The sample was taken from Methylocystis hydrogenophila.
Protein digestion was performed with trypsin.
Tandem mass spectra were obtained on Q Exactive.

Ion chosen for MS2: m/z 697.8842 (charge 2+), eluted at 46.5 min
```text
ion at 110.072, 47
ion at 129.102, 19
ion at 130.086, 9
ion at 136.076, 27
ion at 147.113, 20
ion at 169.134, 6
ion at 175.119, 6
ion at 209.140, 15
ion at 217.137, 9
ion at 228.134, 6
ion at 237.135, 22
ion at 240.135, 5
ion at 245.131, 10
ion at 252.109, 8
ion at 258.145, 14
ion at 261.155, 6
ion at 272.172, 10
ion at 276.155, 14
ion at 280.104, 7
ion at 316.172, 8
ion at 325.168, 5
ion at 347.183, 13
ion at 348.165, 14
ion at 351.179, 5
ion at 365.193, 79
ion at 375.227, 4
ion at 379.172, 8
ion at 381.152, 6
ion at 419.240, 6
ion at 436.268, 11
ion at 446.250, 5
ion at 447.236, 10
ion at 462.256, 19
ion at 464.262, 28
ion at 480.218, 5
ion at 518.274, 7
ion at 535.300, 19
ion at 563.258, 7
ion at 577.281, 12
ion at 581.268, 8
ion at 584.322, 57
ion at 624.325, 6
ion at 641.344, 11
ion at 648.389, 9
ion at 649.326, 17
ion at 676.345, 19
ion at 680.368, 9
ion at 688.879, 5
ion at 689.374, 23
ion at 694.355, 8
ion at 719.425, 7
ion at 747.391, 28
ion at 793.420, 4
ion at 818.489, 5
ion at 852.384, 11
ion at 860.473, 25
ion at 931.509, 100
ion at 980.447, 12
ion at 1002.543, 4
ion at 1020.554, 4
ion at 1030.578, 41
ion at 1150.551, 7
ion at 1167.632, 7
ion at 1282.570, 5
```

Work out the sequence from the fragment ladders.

The precursor at m/z 697.8842 with charge 2+ has a neutral mass of 1393.754 Da.

y series, read from the C-terminus, beginning at water plus a proton (19.018):
y1 147.113: +128.095 = K
y2 276.155: +129.042 = E
y3 375.227: +99.072 = V
y4 462.256: +87.029 = S
y5 577.281: +115.025 = D
y6 676.345: +99.064 = V
y7 747.391: +71.046 = A
y8 860.473: +113.082 = L/I
y9 931.509: +71.036 = A
y10 1030.578: +99.069 = V
y11 1167.632: +137.054 = H
Subtract the last y ion from the whole peptide (MH+): 227.13 = a gap (could be A + R, or L/I + N, or Q + V, in either order)

The b series is read from the N-terminus and starts from a proton (1.007):
b2 228.134: +227.127 = a gap (could be A + R, or L/I + N, or Q + V, in either order)
b3 365.193: +137.059 = H
b4 464.262: +99.069 = V
b5 535.300: +71.038 = A
b6 648.389: +113.089 = L/I
b7 719.425: +71.036 = A
b8 818.489: +99.064 = V
b10 1020.554: +202.065 = a gap (could be A + M, or D + S, in either order)
MH+ - H2O - last b ion: 356.20 = residues not identified by this step

The steps fix [227.127]HVALAVDSVEK, where a mass stands for residues that they leave open. I and L are not distinguished.

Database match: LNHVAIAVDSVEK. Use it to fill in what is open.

227.127: LN, 227.127 by calculation
The peptide's calculated mass is 1393.757 Da.

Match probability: 99%
Assigned peaks:
y9: 931.509
b3: 365.193
y11^2+: 584.322
immonium H: 110.072
y10: 1030.578
b4: 464.262
y7: 747.391
y8: 860.473
prec-NH3^2+: 689.374
internal-HV: 237.135
y1: 147.113
b5: 535.300
y1-H2O: 129.102
y4: 462.256
y6: 676.345
internal-HV-CO: 209.140
y2: 276.155
b3-NH3: 348.165
y2-H2O: 258.145
b3-H2O: 347.183
y5: 577.281
y12^2+: 641.344
a4: 436.268
b4-NH3: 447.236
y1-NH3: 130.086
b6: 648.389
internal-NH: 252.109
y11: 1167.632
b7: 719.425
b5-NH3: 518.274
b2: 228.134
prec-H2O^2+: 688.879
internal-NHV: 351.179
b8: 818.489
b4-H2O: 446.250
b10: 1020.554
y3: 375.227
b10-H2O: 1002.543